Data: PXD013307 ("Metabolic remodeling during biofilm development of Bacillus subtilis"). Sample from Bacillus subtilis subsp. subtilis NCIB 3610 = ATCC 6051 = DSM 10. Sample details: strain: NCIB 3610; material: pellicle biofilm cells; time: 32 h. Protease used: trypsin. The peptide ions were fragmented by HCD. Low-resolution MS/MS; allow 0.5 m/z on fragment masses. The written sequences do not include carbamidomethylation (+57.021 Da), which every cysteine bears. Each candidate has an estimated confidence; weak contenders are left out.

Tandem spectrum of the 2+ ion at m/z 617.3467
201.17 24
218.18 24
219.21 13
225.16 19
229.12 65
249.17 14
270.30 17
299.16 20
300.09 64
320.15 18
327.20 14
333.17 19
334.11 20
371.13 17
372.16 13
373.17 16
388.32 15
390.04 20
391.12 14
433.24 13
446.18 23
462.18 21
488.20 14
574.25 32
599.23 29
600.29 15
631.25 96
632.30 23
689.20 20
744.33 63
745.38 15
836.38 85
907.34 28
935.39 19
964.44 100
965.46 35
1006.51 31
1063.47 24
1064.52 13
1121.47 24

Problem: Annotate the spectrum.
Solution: 218.18: y2 +AK | 333.17: y3 +D | 446.18: y4 +L | 574.25: y5 +Q | 631.25: y6 +G | 744.33: y7 +I | 373.17: y7^2+ | 907.34: y8 +Y | 964.44: y9 +G | 1063.47: y10 +V | 327.20: b4 | 299.16: a4 | 462.18: a5 | 632.30: y6 iso1 | 745.38: y7 iso1 | 965.46: y9 iso1 | 1064.52: y10 iso1

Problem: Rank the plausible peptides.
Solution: GIVGYIGQLDAK
Chance of being right: 99%
Could also be: none found

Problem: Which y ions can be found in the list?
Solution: y2, y3, y4, y5, y6, y7, y8, y9 and y10.

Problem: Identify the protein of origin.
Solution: Glutamine--fructose-6-phosphate aminotransferase [isomerizing] (glmS, P0CI73), residues 3 to 14.

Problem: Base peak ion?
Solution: m/z 964.44 corresponds to y9, i.e. the last 9 residues (GYIGQLDAK), charge 1+.